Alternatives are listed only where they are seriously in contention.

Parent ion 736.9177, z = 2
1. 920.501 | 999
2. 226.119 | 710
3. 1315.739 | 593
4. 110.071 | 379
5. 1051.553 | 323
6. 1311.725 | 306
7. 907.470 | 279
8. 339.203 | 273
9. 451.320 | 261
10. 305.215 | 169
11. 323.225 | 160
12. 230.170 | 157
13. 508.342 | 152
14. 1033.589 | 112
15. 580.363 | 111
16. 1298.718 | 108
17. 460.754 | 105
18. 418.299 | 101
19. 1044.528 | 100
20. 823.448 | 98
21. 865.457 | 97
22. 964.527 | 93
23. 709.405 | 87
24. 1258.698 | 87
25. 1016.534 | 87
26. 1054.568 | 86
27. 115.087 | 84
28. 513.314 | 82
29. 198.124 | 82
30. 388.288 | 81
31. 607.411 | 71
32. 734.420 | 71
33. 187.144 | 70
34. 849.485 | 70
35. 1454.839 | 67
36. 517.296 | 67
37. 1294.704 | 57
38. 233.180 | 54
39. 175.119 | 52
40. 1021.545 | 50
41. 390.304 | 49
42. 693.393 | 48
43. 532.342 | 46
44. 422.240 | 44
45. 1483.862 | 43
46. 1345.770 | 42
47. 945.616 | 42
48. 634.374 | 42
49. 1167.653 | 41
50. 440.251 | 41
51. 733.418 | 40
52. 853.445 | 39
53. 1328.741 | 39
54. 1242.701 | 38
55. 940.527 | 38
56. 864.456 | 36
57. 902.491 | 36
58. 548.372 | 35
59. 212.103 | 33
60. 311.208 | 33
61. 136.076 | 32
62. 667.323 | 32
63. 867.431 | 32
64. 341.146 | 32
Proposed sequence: TLPQLPNEEK[+304.2071]
Confidence in the match: firm, 99%
Modified residues: a TMTpro tag on K10
Elemental formula: C59[13C]7H110N14[15N]2O21
Precursor mass error: +0.1 ppm
Share of listed intensity explained: 33%
Bonds covered: 7 of 9
Measured neutral mass: 1471.821 Da
Order not shown by the fragments: T1-L2, P3-Q4
Assignments:
mz,ion
187.144,a2
305.215,cleaved tag
339.203,int. LPQ
341.146,int. PNE
422.240,b4-18
440.251,b4
451.320,y1
460.754,y5^2+
517.296,y6^2+
580.363,y2
709.405,y3
823.448,y4
902.491,y5-18
920.501,y5
1033.589,y6
1258.698,y8

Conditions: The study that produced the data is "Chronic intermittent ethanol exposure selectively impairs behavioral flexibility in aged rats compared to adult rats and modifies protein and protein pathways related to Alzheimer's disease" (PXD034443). Sample from Rattus norvegicus. Sample details: material: hippocampus; time: young adult (8 weeks old at start); tmt mix: ethanol gavage and water gavage rats; fraction: 14. Protease for the digest: trypsin. Acquired on Q Exactive HF.